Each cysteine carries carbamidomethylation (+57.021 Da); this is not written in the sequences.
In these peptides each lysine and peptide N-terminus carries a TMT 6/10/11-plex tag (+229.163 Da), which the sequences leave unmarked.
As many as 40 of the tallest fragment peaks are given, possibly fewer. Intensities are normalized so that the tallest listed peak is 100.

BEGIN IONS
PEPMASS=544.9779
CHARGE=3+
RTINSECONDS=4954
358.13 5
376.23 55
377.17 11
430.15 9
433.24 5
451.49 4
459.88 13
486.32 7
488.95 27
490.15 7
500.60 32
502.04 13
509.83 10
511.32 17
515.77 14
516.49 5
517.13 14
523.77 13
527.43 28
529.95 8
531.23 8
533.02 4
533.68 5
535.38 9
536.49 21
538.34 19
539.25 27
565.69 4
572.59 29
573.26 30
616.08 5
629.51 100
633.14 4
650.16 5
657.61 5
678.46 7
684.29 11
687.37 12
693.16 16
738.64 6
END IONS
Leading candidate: LFS(+79.97)NM(+15.99)LILK [moderate, 65%]; else none of these [very weak, 35%]
Precursor neutral mass: 1631.912 Da
Fragment annotation:
b8++: 629.51
y1: 376.23
y7++ or b7++: 572.59
y6++: 488.95
parent-H2O+++: 539.25
b5++: 459.88
b7-H3PO4++ or y7-H3PO4++: 523.77
y1 iso1: 377.17
b6++: 516.49

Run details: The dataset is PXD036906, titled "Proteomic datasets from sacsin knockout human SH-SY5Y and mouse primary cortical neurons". Material from Mus musculus was analysed. Digestion was done with trypsin. Dissociation method: CID. Fragment masses are of low resolution, good to about 0.5 m/z.